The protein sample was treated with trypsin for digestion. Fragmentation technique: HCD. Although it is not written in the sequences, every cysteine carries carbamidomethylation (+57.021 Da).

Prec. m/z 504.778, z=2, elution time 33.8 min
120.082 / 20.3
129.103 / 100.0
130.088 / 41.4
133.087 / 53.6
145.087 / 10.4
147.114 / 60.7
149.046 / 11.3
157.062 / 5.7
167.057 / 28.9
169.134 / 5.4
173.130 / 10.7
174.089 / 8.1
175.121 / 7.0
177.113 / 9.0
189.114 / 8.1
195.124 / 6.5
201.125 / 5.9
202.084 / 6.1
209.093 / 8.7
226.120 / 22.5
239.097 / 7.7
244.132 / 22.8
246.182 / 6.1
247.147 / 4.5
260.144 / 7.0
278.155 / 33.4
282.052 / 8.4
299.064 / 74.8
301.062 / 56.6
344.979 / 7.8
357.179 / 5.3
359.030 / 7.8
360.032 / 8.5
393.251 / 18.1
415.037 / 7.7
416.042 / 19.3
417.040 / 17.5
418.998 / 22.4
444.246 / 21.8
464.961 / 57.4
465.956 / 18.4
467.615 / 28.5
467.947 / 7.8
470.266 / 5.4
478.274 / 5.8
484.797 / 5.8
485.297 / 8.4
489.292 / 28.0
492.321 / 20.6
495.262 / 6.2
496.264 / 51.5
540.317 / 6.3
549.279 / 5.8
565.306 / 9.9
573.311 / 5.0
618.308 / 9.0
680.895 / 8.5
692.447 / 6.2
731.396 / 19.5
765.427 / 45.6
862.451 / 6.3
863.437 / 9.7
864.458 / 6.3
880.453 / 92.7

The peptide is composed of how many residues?
The peptide has 9 residues.

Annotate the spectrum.
147.114: y(1)
278.155: y(2)
478.274: y(4)
565.306: y(5)
765.427: y(7)
880.453: y(8)
244.132: b(2)
444.246: b(4)
618.308: b(6)
731.396: b(7)
862.451: b(8)
129.103: y(1)-18
130.088: y(1)-17
260.144: y(2)-18
863.437: y(8)-17
226.120: b(2)-18
496.264: parent-17^2

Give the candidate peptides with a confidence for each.
KN(deam)SLSSIMK
Probability correct: 0.99

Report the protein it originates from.
Tigger transposable element-derived protein 4 (TIGD4, Q8IY51), residues 50 to 58.

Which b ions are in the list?
b2, b4, b6, b7 and b8.